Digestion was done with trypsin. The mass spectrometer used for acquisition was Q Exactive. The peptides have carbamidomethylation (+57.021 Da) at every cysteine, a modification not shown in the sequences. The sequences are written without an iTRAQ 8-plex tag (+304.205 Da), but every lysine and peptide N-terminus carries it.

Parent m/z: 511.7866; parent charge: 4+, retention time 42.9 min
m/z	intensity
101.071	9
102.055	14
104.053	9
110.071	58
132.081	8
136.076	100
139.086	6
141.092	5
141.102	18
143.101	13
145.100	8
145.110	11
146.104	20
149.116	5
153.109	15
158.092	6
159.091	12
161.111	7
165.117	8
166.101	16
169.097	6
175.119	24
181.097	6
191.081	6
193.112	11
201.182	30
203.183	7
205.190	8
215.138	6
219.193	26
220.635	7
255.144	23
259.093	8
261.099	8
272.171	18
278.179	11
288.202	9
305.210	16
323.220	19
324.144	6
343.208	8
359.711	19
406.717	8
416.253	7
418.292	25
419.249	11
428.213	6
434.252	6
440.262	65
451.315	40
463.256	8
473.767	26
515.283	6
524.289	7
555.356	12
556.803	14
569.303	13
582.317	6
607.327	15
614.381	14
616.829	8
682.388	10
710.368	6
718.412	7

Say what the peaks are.
mz,ion
175.119,y1+ +R
272.171,y2+ +P
343.208,y3+ +A
440.262,y4+ +P
220.635,y4++
569.303,y5+ +E
682.388,y6+ +I
607.327,y11++
418.292,b1+ +I
555.356,b2+ +H
278.179,b2++
718.412,b3+ +Y
359.711,b3++
416.253,b4++ +L
473.767,b5++ +D
524.289,b6++ +T
158.092,y1-NH3+
255.144,y2-NH3+
515.283,b6-H2O++
141.102,internal PA-CO
169.097,internal PA
215.138,internal TL
102.055,immonium E
110.071,immonium H
136.076,immonium Y
305.210,tag ion

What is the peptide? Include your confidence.
IHYLDTTTLIEPAPR [0.99]

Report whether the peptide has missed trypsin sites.
No missed sites.

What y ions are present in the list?
y1, y2, y3, y4, y5, y6 and y11.

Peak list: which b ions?
b1, b2, b3, b4, b5 and b6.

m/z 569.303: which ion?
Assignment for m/z 569.303: y5+, i.e. the last 5 residues (EPAPR), charge 1+.